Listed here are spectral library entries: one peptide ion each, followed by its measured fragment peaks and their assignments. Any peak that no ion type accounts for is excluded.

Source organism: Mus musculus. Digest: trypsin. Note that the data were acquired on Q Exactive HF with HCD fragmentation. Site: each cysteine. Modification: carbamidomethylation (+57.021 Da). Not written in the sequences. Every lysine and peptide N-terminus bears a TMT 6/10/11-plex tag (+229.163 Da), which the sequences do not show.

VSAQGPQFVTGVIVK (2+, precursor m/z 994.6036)
#1 120.081 | 164 [Imm-F]
#2 226.119 | 124 [internal PQ]
#3 230.170 | 999 [tag ion]
#4 258.145 | 48 [internal VTG]
#5 283.140 | 93 [internal QGP]
#6 301.244 | 238 [a(1)]
#7 329.238 | 210 [b(1)]
#8 373.186 | 39 [internal PQF]
#9 376.275 | 422 [y(1)]
#10 388.275 | 50 [a(2)]
#11 398.260 | 19 [b(2)-H2O]
#12 416.270 | 225 [b(2)]
#13 430.209 | 42 [internal GPQF]
#14 459.313 | 120 [a(3)]
#15 475.344 | 232 [y(2)]
#16 487.308 | 226 [b(3)]
#17 587.371 | 96 [a(4)]
#18 588.428 | 183 [y(3)]
#19 615.367 | 346 [b(4)]
#20 630.324 | 20 [internal PQFVTG]
#21 672.388 | 220 [b(5)]
#22 687.497 | 24 [y(4)]
#23 744.519 | 118 [y(5)]
#24 845.566 | 138 [y(6)]
#25 869.503 | 71 [a(7)]
#26 897.499 | 160 [b(7)]
#27 944.633 | 62 [y(7)]
#28 1016.572 | 81 [a(8)]
#29 1044.569 | 130 [b(8)]
#30 1143.631 | 50 [b(9)]
#31 1301.703 | 42 [b(11)]
#32 1400.772 | 24 [b(12)]
#33 1513.855 | 22 [b(13)]
Confidence: near certain, 99%

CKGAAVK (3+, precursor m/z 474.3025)
#1 230.170 | 999 [tag ion]
#2 362.205 | 84 [a(1)]
#3 376.275 | 653 [y(1)]
#4 390.200 | 107 [b(1)]
#5 438.262 | 62 [b(4)(2+)]
#6 516.353 | 23 [y(6)(2+)]
#7 546.382 | 113 [y(3)]
#8 617.421 | 45 [y(4)]
#9 674.440 | 150 [y(5)]
#10 875.516 | 44 [b(4)]
#11 946.555 | 46 [b(5)]
Confidence: near certain, 99%

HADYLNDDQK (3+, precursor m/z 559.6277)
#1 136.076 | 531 [Imm-Y]
#2 184.118 | 18 [b(1)(2+)]
#3 202.082 | 20 [internal ND-CO]
#4 219.637 | 16 [b(2)(2+)]
#5 230.077 | 40 [internal ND]
#6 230.170 | 455 [tag ion]
#7 231.061 | 16 [internal DD]
#8 244.158 | 21 [y(2)-NH3(2+)]
#9 277.150 | 222 [b(3)(2+)]
#10 339.234 | 50 [a(1)]
#11 358.682 | 22 [b(4)(2+)]
#12 367.229 | 220 [b(1)]
#13 376.275 | 310 [y(1)]
#14 410.271 | 20 [a(2)]
#15 438.266 | 104 [b(2)]
#16 486.324 | 25 [y(2)-H2O]
#17 487.308 | 161 [y(2)-NH3]
#18 504.334 | 195 [y(2)]
#19 553.294 | 999 [b(3)]
#20 619.362 | 103 [y(3)]
#21 688.362 | 130 [a(4)]
#22 716.356 | 279 [b(4)]
#23 734.389 | 75 [y(4)]
#24 801.445 | 24 [a(5)]
#25 829.442 | 26 [b(5)]
#26 831.406 | 35 [y(5)-NH3]
#27 848.432 | 59 [y(5)]
Confidence: near certain, 99%

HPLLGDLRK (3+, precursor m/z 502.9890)
#1 184.119 | 19 [b(1)(2+)]
#2 230.170 | 999 [tag ion]
#3 323.234 | 268 [y(3)(2+)]
#4 339.233 | 121 [a(1)]
#5 367.229 | 261 [b(1)]
#6 376.275 | 279 [y(1)]
#7 496.276 | 35 [internal PLLGD]
#8 515.350 | 62 [y(2)-NH3]
#9 570.868 | 82 [y(8)(2+)]
#10 577.366 | 41 [b(3)]
#11 628.434 | 38 [y(3)-NH3]
#12 645.461 | 42 [y(3)]
#13 800.482 | 33 [y(5)-NH3]
#14 862.497 | 39 [b(6)]
#15 1140.729 | 72 [y(8)]
Confidence: very likely, 95%

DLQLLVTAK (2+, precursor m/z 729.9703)
#1 227.176 | 40 [internal LL]
#2 230.170 | 999 [tag ion]
#3 242.150 | 134 [internal LQ]
#4 345.197 | 920 [b(1)]
#5 355.234 | 48 [internal LQL]
#6 376.275 | 380 [y(1)]
#7 430.286 | 101 [a(2)]
#8 447.312 | 194 [y(2)]
#9 458.281 | 359 [b(2)]
#10 548.361 | 362 [y(3)]
#11 558.345 | 142 [a(3)]
#12 586.340 | 788 [b(3)]
#13 647.430 | 234 [y(4)]
#14 671.429 | 93 [a(4)]
#15 699.424 | 594 [b(4)]
#16 760.513 | 159 [y(5)]
#17 812.508 | 451 [b(5)]
#18 911.574 | 177 [b(6)]
Confidence: near certain, 99%